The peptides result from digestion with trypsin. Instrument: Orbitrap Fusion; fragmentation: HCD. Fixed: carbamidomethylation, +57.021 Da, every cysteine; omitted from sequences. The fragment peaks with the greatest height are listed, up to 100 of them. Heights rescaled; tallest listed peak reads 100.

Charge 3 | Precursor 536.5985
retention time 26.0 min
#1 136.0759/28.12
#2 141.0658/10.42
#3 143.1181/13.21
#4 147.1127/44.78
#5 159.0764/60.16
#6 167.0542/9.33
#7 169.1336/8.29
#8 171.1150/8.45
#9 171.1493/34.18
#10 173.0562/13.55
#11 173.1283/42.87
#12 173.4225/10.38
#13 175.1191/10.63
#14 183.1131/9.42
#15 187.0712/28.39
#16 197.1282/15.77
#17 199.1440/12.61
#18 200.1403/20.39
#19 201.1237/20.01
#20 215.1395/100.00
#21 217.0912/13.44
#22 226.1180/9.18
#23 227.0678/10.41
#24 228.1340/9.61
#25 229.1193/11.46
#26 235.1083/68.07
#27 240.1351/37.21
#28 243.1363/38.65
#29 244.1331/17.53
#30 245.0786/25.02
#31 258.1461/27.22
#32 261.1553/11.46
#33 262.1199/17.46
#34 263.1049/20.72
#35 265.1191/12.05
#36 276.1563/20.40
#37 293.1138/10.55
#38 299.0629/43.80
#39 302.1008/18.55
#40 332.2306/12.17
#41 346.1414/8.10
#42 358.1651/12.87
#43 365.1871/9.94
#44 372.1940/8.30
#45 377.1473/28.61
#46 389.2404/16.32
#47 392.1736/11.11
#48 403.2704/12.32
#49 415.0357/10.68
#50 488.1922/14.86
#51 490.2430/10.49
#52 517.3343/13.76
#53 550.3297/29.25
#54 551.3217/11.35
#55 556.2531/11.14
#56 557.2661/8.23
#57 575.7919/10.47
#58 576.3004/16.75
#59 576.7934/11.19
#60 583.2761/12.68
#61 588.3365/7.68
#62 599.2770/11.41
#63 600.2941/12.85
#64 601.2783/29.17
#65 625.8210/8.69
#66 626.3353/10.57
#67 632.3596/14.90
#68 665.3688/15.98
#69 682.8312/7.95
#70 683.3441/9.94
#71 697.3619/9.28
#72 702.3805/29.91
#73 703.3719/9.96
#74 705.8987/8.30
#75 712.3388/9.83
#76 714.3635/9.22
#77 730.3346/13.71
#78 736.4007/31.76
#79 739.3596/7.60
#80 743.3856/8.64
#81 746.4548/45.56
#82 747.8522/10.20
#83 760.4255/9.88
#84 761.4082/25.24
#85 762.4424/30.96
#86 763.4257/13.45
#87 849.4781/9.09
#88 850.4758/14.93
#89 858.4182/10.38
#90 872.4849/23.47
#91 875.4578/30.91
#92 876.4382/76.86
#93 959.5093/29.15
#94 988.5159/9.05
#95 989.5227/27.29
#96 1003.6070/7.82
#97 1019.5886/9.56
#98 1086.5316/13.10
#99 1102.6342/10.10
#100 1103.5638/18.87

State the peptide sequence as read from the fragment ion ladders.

The precursor, m/z 536.5985 with charge state 3+, has neutral mass 1606.774 Da.

y ions in order from the C-terminus, measured from water plus a proton (19.018):
y1 147.1127: +128.0949 = K
y2 276.1563: +129.0436 = E
y3 389.2404: +113.0841 = L/I
y4 517.3343: +128.0939 = K
y5 632.3596: +115.0253 = possibly D
y6 761.4082: +129.0486 = E
y7 876.4382: +115.0300 = D
y8 989.5227: +113.0845 = L/I
y9 1103.5638: +114.0411 = N
Remaining mass between the last y ion and MH+: 504.22 = a stretch of undetermined residues

The b series is read from the N-terminus and starts from a proton (1.007):
b2 243.1363: +242.1290 = perhaps E + L/I, or K + N (order unknown)
b3 358.1651: +115.0288 = D

Given the precursor mass, the b ion at 358.1651 and the y ion at 1103.5638 break bonds that are 147.06 apart: F

Combined: <242.1290>DFNLDE<115.0253>KLEK. These steps give only the mass of each gap. Leu and Ile weigh the same, so both are written L.

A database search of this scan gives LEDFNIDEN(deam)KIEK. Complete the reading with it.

- LE: calculated 242.127, observed 242.1290
- N(deam): calculated 115.027, observed 115.0253
The peptide's calculated mass is 1606.773 Da.

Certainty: almost certain, 99%
Marked peaks: y1+ +K 147.1127 | y2+ +E 276.1563 | y3+ +I 389.2404 | y4+ +K 517.3343 | y5+ +N(deam) 632.3596 | y6+ +E 761.4082 | y7+ +D 876.4382 | y8+ +I 989.5227 | y9+ +N 1103.5638 | y10++ +F 625.8210 | y11++ +D 683.3441 | y12++ +E 747.8522 | b2+ +LE 243.1363 | b3+ +D 358.1651 | y2-H2O+ 258.1461 | y6-H2O+ 743.3856 | y7-H2O+ 858.4182 | y9-NH3+ 1086.5316 | b6-H2O+ 714.3635 | b10-H2O++ 601.2783 | a2+ 215.1395 | int(DFN) 377.1473